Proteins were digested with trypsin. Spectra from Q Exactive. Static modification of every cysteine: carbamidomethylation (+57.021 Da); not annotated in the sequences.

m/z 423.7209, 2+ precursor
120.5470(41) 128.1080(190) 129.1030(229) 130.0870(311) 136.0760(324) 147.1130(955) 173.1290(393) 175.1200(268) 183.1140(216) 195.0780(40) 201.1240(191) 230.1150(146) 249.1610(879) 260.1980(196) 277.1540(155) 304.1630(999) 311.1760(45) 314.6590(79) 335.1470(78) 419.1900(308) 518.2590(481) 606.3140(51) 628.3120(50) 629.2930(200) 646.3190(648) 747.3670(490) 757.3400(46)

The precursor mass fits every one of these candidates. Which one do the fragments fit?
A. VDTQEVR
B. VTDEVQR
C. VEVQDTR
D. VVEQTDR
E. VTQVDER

Choice E (VTQVDER). A count of matched b and y ions gives 2 for A, 4 for B, 2 for C, 2 for D and 7 for E.

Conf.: almost certain, 99%
Annotated peaks: 173.1290 is a2, 175.1200 is y1, 183.1140 is b2-H2O, 201.1240 is b2, 230.1150 is int TQ, 304.1630 is y2, 311.1760 is b3-H2O, 314.6590 is y5-H2O++, 419.1900 is y3, 518.2590 is y4, 628.3120 is y5-H2O, 629.2930 is y5-NH3, 646.3190 is y5, 747.3670 is y6